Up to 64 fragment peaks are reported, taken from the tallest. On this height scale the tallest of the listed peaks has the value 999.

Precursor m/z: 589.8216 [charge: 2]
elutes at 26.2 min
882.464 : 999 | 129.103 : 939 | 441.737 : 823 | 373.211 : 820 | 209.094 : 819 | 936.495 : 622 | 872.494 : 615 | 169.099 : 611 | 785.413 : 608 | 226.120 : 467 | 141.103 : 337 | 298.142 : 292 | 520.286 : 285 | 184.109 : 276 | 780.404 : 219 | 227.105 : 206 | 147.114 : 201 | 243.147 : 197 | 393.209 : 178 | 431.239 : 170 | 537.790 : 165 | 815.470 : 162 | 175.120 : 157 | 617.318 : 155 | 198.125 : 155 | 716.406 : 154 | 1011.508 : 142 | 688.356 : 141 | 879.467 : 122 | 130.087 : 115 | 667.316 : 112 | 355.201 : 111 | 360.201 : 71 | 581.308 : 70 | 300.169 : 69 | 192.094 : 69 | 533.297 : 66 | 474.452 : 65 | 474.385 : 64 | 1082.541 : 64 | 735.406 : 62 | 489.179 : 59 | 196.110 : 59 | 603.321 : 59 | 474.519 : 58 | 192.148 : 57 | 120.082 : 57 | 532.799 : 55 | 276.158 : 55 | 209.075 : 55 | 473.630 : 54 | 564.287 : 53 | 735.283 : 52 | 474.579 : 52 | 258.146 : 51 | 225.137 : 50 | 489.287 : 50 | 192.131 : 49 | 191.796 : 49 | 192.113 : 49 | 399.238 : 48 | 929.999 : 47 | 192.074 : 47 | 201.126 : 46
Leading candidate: NKGVLM(ox)FPEK - 99%
Modified residues: oxidation on M6
Elemental formula: C53H87N13O15S
Calculated mass: 1177.6165 Da
Bond coverage: 9 of 9
Protein's organism: Homo sapiens
Observed mass: 1177.629 Da
Fragment assignments: y1+ +K (147.114) | y2+ +E (276.158) | y3+ +P (373.211) | y4+ +F (520.286) | y5+ +M(ox) (667.316) | y6+ +L (780.404) | y7+ +V (879.467) | y8+ +G (936.495) | y9++ +K (532.799) | b2+ +NK (243.147) | b3+ +G (300.169) | b4+ +V (399.238) | y1-H2O+ (129.103) | y1-NH3+ (130.087) | y2-H2O+ (258.146) | y3-H2O+ (355.201) | y5-CH4SO+ (603.321) | y6-CH4SO+ (716.406) | y7-CH4SO+ (815.470) | y7-H2O++ (431.239) | y8-CH4SO+ (872.494) | b2-H2O+ (225.137) | b2-NH3+ (226.120) | p-NH3++ (581.308) | Imm-F (120.082) | y9++ M+1 (533.297)

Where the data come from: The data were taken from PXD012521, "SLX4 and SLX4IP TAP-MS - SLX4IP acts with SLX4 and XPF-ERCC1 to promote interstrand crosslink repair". Taxon: Homo sapiens. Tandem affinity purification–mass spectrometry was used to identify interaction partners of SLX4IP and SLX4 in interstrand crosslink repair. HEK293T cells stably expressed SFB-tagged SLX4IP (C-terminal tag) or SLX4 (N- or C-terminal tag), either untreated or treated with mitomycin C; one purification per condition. Sample conditions: strain: HEK293T; material: cells; treatment: mitomycin C; dose: 100 ng/ml; time: 24 h; extract: tandem affinity purification (streptavidin and S-protein beads). Digestion of the proteins employed trypsin. The peptide ions were fragmented by HCD; the mass spectrometer was Q Exactive.